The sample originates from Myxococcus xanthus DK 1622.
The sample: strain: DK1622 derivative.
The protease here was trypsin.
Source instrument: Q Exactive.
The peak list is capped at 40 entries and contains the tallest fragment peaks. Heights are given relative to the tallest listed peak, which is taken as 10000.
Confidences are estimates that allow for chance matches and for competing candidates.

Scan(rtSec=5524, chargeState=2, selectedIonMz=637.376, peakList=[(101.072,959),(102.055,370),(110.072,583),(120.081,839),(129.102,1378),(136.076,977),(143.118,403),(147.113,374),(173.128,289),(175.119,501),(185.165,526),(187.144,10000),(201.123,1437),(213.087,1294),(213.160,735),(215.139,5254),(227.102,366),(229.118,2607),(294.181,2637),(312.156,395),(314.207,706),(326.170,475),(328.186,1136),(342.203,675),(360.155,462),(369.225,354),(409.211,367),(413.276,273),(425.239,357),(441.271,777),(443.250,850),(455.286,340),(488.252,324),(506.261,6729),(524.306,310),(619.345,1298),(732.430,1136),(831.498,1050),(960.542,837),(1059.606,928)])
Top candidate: TIVEVLIPDFK
Assignment confidence: 99%
PTMs: none
Chemical formula: C61H100N12O17
Monoisotopic mass: 1272.7329 Da
Intensity explained: 90%
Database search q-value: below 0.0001
From protein: Lipoyl synthase (lipA, Q1D4N0)
Neutral mass: 1272.737 Da
Residues whose order the peaks leave open: T1-I2
Fragment assignments: 187.144 a2, 506.261 y4, 215.139 b2, 294.181 y2, 229.118 int. VE, 201.123 int. VE-28, 129.102 y1-18, 619.345 y5, 213.087 int. PD, 732.430 y6, 328.186 int. VEV, 831.498 y7, 1059.606 y9, 443.250 b4, 120.081 immonium F, 960.542 y8, 441.271 int. IVEV, 213.160 int. IV, 314.207 b3, 342.203 int. IVE, 185.165 int. IV-28, 326.170 int. IPD, 360.155 int. PDF, 147.113 y1, 102.055 immonium E, 409.211 y3, 425.239 b4-18, 455.286 int. EVLI, 488.252 y4-18, 524.306 b5-18